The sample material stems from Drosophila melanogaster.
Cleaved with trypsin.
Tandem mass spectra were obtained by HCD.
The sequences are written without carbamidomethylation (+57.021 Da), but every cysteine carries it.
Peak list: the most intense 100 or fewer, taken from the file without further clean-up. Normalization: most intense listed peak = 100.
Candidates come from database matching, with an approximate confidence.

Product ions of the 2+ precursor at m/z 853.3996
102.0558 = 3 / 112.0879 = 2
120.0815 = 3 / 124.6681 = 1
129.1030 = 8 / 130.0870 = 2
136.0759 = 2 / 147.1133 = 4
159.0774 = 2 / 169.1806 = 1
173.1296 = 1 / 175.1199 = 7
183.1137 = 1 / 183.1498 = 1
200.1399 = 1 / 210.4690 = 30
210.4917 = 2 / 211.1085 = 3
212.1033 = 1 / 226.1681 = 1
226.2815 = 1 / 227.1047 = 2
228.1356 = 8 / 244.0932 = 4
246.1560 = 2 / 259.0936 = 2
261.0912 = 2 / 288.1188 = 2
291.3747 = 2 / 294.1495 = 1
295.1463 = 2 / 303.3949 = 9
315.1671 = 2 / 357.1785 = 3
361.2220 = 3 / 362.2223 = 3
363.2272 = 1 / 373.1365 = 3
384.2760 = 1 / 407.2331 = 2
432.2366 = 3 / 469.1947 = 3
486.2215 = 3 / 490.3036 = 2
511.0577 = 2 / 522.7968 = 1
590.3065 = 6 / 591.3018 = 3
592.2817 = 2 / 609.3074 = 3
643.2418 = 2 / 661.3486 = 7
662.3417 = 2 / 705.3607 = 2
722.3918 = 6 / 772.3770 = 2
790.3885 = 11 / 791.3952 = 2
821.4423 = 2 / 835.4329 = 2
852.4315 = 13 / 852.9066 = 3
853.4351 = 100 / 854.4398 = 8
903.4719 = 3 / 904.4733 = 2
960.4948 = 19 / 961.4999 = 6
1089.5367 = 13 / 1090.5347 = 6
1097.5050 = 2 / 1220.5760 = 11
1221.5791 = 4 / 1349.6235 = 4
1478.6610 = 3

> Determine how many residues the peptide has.
15 residues in total.

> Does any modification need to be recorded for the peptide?
The answer is no.

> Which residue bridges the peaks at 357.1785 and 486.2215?
The observed gap, 129.0430, agrees with the residue mass of glutamate (E), 129.0426.

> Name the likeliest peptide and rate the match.
#1 LNEEMEGLEAGTWAR	0.99

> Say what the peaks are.
175.1199 -> y_1, 246.1560 -> y_2, 432.2366 -> y_3, 590.3065 -> y_5, 661.3486 -> y_6, 790.3885 -> y_7, 903.4719 -> y_8, 960.4948 -> y_9, 1089.5367 -> y_10, 1220.5760 -> y_11, 1349.6235 -> y_12, 1478.6610 -> y_13, 228.1356 -> b_2, 357.1785 -> b_3, 486.2215 -> b_4, 772.3770 -> y_7-H2O, 211.1085 -> b_2-NH3, 469.1947 -> b_4-NH3, 200.1399 -> a_2, 159.0774 -> GT internal, 244.0932 -> NE internal, 259.0936 -> EE internal, 261.0912 -> EM internal, 373.1365 -> NEE internal, 102.0558 -> immonium E, 112.0879 -> immonium R-NH3, 791.3952 -> y_7 iso1, 904.4733 -> y_8 iso1, 961.4999 -> y_9 iso1, 1090.5347 -> y_10 iso1, 1221.5791 -> y_11 iso1